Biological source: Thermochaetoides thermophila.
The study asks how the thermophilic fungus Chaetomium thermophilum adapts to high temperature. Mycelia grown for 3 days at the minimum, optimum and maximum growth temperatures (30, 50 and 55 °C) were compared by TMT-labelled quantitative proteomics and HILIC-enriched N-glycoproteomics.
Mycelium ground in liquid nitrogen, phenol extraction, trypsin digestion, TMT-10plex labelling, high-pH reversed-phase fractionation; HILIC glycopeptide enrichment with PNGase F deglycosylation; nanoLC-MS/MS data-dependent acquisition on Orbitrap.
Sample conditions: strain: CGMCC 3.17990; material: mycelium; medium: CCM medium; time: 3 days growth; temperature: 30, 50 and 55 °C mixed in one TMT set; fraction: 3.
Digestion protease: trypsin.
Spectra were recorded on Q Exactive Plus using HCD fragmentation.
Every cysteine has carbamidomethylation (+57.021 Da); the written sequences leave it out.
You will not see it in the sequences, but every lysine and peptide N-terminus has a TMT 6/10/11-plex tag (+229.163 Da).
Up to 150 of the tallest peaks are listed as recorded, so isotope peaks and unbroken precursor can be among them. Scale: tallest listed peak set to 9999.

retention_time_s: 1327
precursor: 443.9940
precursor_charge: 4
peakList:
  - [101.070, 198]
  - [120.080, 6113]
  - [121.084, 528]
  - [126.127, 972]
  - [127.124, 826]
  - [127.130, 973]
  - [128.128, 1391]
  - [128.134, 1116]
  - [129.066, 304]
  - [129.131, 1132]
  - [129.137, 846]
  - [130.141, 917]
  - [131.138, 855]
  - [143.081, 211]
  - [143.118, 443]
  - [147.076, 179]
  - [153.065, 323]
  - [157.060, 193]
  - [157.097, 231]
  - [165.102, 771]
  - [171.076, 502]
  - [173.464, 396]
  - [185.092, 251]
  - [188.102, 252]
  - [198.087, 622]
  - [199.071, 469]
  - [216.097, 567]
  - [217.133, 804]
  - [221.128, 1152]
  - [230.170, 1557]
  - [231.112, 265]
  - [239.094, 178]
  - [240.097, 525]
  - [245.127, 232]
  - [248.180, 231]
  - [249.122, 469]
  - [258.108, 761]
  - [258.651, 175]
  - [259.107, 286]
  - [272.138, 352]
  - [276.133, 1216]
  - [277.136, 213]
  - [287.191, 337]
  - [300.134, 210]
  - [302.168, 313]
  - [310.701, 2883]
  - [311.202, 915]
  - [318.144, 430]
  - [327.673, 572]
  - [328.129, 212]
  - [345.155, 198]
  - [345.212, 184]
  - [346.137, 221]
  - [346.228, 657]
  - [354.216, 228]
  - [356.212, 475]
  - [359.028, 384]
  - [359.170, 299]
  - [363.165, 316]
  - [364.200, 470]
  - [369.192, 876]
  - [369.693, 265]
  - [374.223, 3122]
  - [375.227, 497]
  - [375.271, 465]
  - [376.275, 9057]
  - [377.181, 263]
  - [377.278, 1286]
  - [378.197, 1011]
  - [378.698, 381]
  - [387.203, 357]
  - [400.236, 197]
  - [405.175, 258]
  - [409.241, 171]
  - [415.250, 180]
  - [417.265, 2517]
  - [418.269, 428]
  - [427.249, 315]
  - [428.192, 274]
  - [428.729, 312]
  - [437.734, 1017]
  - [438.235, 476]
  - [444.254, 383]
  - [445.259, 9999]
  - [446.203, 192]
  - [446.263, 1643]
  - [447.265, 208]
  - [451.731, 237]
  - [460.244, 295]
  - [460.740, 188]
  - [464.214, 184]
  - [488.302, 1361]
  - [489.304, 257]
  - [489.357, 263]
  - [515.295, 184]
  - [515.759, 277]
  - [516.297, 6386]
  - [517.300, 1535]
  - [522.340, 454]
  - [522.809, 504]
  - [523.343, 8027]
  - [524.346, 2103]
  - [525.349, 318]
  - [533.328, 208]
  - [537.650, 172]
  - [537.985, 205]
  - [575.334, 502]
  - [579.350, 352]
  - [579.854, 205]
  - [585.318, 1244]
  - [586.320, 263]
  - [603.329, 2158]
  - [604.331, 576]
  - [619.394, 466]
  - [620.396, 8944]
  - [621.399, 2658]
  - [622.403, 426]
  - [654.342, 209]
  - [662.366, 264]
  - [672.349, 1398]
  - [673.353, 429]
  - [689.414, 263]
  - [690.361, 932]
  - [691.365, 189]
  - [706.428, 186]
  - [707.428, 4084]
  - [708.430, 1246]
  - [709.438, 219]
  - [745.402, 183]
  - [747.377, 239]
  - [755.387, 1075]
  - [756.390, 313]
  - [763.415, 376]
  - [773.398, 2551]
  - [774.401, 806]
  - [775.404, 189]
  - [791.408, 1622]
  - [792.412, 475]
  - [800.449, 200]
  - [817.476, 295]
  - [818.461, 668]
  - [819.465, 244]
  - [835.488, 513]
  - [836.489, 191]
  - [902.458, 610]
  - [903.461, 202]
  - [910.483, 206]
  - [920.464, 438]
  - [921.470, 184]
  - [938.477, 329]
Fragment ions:
ion	m/z
imm. Q	101.07
imm. F	120.08
imm. F iso1	121.08
reporter ion	126.13
reporter ion	127.12
reporter ion	127.13
reporter ion	128.13
reporter ion	128.13
reporter ion	129.13
reporter ion	129.14
reporter ion	130.14
reporter ion	131.14
AA internal	143.08
SP-CO internal	157.10
SP internal	185.09
QS-CO internal	188.10
QS-H2O internal	198.09
QS internal	216.10
PF-CO internal	217.13
TF-CO internal	221.13
intact tag	230.17
TF-H2O internal	231.11
PF internal	245.13
TF internal	249.12
FQ internal	276.13
FQ internal iso1	277.14
b1	287.19
y3++	310.70
y3++ iso1	311.20
FQS-H2O internal	345.16
y4-H2O++	345.21
a2	346.23
y4++	354.22
b2-H2O	356.21
TFQ-H2O internal	359.17
FQS internal	363.17
b2	374.22
b2 iso1	375.23
y1	376.28
TFQ internal	377.18
y1 iso1	377.28
y5-H2O++	409.24
a3	417.27
a3 iso1	418.27
b3-H2O	427.25
STFQ internal	464.21
a4	488.30
a4 iso1	489.30
b4	516.30
b4 iso1	517.30
y2	523.34
y2 iso1	524.35
y2 iso2	525.35
a5	575.33
b5-H2O	585.32
b5-H2O iso1	586.32
b5	603.33
b5 iso1	604.33
y3	620.40
y3 iso1	621.40
y3 iso2	622.40
a6	662.37
b6-H2O	672.35
b6-H2O iso1	673.35
y4-H2O	689.41
b6	690.36
b6 iso1	691.37
y4	707.43
y4 iso1	708.43
y4 iso2	709.44
a7	763.42
b7-H2O	773.40
b7-H2O iso1	774.40
b7-H2O iso2	775.40
b7	791.41
b7 iso1	792.41
y5-H2O	817.48
y5-NH3	818.46
y5-NH3 iso1	819.47
y5	835.49
y5 iso1	836.49
a8	910.48
b8-H2O	920.46
b8-H2O iso1	921.47
b8	938.48
Sequence: GSAASSTFQSPFK (confidence 99%)
Modified residues: only the fixed ones
Chemical formula: C74[13C]8H127N17[15N]2O24
Theoretical neutral mass: 1771.9510 Da
Precursor error: -2.3 ppm
Explained intensity: 75%
Cleavages seen: 11 of 12
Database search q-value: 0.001
Protein match: Cytochrome b-c1 complex subunit Rieske, mitochondrial (CTHT_0036520, G0S7E0)
Position in protein: 35-47
Measured neutral mass: 1771.947 Da
Peptide ends: one end was not made by the enzyme